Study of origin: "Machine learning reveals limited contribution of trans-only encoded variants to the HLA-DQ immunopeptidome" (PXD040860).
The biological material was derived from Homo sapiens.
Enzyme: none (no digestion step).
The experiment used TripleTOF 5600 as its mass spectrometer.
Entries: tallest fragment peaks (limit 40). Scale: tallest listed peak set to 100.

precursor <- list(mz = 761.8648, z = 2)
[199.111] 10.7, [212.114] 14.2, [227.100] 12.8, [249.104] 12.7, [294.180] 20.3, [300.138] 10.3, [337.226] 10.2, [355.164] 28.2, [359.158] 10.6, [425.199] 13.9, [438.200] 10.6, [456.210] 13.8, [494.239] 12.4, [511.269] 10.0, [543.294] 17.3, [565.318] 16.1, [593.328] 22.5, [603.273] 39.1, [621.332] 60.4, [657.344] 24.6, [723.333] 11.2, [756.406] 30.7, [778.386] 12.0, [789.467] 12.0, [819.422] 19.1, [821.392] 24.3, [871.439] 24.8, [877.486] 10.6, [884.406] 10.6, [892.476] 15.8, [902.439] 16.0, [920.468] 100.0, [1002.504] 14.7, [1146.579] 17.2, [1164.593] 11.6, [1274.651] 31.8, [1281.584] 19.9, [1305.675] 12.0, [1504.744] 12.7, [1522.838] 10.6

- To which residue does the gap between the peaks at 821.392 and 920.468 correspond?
  With a residue mass of 99.068, valine (V) matches the gap of 99.076.

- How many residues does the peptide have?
  14 residues.

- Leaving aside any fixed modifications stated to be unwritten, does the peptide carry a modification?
  None to report.

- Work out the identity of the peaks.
  249.104: y(2)+
603.273: y(5)+
199.111: b(2)+
425.199: b(4)+
621.332: b(6)+
821.392: b(8)+
920.468: b(9)+
1146.579: b(11)+
1274.651: b(12)+
359.158: y(3)-H2O+
884.406: y(8)-H2O+
902.439: b(9)-H2O+
892.476: a(9)+
294.180: internal PPV
300.138: internal VPC
355.164: internal PEQ
456.210: internal PEQT
593.328: internal PPVPCV

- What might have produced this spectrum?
  TPEPPVPCVPEQTE (0.99)

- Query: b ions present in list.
  b2, b4, b6, b8, b9, b11 and b12.

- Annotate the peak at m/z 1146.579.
  The ion b(11)+ accounts for m/z 1146.579: the first 11 residues (TPEPPVPCVPE), charge 1+.

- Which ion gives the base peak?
  m/z 920.468 is due to b(9)+, that is, the first 9 residues (TPEPPVPCV), charge 1+.